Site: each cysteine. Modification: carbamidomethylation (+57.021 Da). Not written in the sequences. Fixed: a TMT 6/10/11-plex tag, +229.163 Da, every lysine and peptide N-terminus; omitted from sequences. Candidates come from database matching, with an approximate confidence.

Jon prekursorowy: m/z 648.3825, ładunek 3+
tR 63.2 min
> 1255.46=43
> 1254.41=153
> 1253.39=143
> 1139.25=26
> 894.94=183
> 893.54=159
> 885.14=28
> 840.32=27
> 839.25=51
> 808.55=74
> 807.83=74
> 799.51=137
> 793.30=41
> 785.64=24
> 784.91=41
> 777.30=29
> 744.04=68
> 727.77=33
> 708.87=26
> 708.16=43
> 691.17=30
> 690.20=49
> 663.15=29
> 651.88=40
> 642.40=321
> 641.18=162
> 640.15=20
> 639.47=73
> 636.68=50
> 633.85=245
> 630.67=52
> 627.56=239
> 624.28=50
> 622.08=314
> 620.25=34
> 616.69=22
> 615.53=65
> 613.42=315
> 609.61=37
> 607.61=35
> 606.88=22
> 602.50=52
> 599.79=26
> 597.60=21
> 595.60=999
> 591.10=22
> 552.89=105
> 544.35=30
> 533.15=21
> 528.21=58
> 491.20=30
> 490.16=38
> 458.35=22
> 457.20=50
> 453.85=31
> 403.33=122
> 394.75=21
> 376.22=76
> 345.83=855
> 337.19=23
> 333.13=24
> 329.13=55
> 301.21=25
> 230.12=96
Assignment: VQALPTPTTN[Deamidated]GTRK
Chance of being right: 0.99
Modified residues: deamidation on N10
Chemical formula: C79[13C]8H149N21[15N]2O26
Backbone bonds with an ion: 8 of 13
From protein: Kinesin-like protein KIF21A (Kif21a, Q9QXL2)
Position in protein: 891-904
Organism: Mus musculus
Order taken from the database: P5-T6, P7-T9, G11-R13
Annotation:
301.21: a1
329.13: b1
345.83: y4^2+
376.22: y1
403.33: y5^2+
457.20: b2
528.21: b3
552.89: y8^2+
613.42: a4
624.28: b4-NH3
627.56: b10^2+
641.18: b4
642.40: prec-H2O^3+
651.88: y10^2+
690.20: y4
744.04: y12^2+
807.83: y13^2+
1253.39: b10

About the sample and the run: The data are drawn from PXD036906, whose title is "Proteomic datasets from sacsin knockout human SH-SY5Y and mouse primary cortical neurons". Sampled organism(s): Mus musculus. Peptides were generated by digestion with trypsin. Fragmented by CID. Fragment m/z values are accurate only to about 0.5.